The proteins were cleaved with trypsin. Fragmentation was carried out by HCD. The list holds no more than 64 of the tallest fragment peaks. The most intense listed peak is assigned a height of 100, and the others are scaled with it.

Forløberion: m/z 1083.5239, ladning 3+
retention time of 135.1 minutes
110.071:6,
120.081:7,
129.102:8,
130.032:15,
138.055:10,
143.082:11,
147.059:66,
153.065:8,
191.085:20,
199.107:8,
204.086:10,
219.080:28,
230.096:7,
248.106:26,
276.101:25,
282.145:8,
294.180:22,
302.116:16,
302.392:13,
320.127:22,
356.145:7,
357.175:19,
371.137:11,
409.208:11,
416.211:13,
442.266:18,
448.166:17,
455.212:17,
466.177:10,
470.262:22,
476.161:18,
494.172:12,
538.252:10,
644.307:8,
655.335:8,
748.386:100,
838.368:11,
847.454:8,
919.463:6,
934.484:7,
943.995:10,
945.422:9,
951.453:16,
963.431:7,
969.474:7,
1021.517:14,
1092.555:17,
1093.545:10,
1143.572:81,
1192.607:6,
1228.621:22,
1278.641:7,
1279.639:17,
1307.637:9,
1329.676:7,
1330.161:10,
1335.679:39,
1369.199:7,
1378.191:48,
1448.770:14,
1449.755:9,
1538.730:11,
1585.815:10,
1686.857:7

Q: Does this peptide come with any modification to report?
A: Yes. What should be reported: propionamide on C4.

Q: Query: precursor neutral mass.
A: 3247.550 Da, calculated as (m/z − 1.00728) × 3.

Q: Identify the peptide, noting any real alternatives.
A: {"SMTC(+71.04)PTTGIPEEMLTHIGSVASSVPLEDFK": "probable"}

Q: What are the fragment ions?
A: 110.071 [imm. H], 120.081 [imm. F], 129.102 [y1-H2O], 191.085 [a2], 199.107 [int PT], 219.080 [b2], 248.106 [int TC(+71.04)-CO], 276.101 [int TC(+71.04)], 294.180 [y2], 302.116 [b3-H2O], 320.127 [b3], 356.145 [int PEE], 357.175 [int PTTG], 409.208 [y3], 455.212 [int PLED], 466.177 [a4], 470.262 [int PTTGI], 476.161 [b4-H2O], 494.172 [b4], 538.252 [y4], 748.386 [y6], 847.454 [y7], 934.484 [y8], 945.422 [b9-H2O], 963.431 [b9], 1021.517 [y9], 1092.555 [y10], 1093.545 [y10 isotope], 1143.572 [y21 2+], 1228.621 [y23 2+], 1278.641 [y12], 1329.676 [y25 2+], 1330.161 [y25 2+ isotope], 1335.679 [y13], 1369.199 [y26-H2O 2+], 1378.191 [y26 2+], 1448.770 [y14], 1449.755 [y14 isotope], 1585.815 [y15], 1686.857 [y16]